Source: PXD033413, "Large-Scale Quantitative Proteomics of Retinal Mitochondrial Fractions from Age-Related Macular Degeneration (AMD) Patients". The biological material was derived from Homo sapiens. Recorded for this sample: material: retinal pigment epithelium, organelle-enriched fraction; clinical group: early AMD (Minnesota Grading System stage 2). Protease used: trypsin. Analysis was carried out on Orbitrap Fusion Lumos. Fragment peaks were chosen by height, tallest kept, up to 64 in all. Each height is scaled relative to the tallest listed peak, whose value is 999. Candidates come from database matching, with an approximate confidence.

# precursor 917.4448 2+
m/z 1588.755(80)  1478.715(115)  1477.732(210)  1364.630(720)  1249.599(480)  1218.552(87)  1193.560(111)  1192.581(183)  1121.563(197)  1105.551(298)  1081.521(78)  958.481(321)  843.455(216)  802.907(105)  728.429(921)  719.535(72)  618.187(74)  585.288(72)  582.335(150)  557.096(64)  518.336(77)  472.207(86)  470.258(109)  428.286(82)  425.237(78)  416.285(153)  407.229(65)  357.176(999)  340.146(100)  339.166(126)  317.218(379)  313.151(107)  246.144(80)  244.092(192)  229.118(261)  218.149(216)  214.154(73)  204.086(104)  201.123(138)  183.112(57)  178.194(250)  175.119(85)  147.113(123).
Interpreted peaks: y1 at 147.11, a2 at 201.12, y2 at 218.15, b2 at 229.12, int DQ at 244.09, int PNT at 313.15, y3 at 317.22, b3-H2O at 339.17, b3-NH3 at 340.15, b3 at 357.18, y4 at 416.29, b4 at 470.26, b5 at 585.29, y7 at 728.43, y8 at 843.46, y9 at 958.48, y10 at 1105.55, y11 at 1192.58, y12 at 1249.60, y13 at 1364.63, y15-NH3 at 1588.76
Assignment: LDQLDGSFDDPNTVVAK
Posterior probability: 99%
PTMs: none
Elemental formula: C79H124N20O30
Theoretical neutral mass: 1832.8792 Da
Mass error: -2.3 ppm
Cleavages seen: 13 of 16
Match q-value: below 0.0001
Protein's organism: Homo sapiens